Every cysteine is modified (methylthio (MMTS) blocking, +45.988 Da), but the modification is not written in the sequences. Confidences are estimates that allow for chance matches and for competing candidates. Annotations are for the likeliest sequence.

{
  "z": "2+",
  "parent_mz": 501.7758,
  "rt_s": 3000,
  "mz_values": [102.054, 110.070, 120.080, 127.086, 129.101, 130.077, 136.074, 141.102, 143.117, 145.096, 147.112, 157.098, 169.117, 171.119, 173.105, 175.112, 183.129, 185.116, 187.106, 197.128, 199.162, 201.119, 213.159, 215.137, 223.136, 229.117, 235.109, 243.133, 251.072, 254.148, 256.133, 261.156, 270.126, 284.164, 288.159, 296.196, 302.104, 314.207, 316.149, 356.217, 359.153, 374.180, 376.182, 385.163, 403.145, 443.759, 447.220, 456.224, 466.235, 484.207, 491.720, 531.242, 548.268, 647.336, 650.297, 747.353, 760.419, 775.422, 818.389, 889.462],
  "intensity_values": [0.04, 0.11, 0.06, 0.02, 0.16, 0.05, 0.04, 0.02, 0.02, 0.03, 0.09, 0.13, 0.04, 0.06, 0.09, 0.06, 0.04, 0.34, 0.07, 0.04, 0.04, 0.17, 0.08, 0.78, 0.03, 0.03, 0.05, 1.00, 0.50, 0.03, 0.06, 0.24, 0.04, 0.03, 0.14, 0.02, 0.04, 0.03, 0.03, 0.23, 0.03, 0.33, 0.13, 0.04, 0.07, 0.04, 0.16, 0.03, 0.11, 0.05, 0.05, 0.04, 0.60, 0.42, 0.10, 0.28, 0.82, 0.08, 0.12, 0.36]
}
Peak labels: 147.112 [y1+ +K] | 261.156 [y2+ +N] | 376.182 [y3+ +D] | 447.220 [y4+ +A] | 548.268 [y5+ +T] | 647.336 [y6+ +V] | 760.419 [y7+ +L] | 889.462 [y8+ +E] | 243.133 [b2+ +IE] | 356.217 [b3+ +L] | 129.101 [y1-H2O+] | 359.153 [y3-NH3+] | 531.242 [y5-NH3+] | 215.137 [a2+] | 213.159 [internal LV] | 296.196 [internal LVT-H2O] | 314.207 [internal LVT] | 102.054 [imm. E]
Top candidate: IELVTADNK (prob. 99%)
PTMs: none
Precursor mass error: -2.3 ppm
Bonds covered: 8 of 8
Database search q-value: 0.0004
Protein: EGF-like domain-containing protein (HPBE_LOCUS12017, A0A183FUV5)
Residues: 65-73
Protein's organism: Heligmosomoides polygyrus
Residues whose order the peaks leave open: none

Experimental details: The material is from Heligmosomoides polygyrus bakeri. The sample: material: excretory-secretory products; time: L4 stage (6 days post infection). Digestion was done with trypsin. The experiment used LTQ Orbitrap Elite as its mass spectrometer.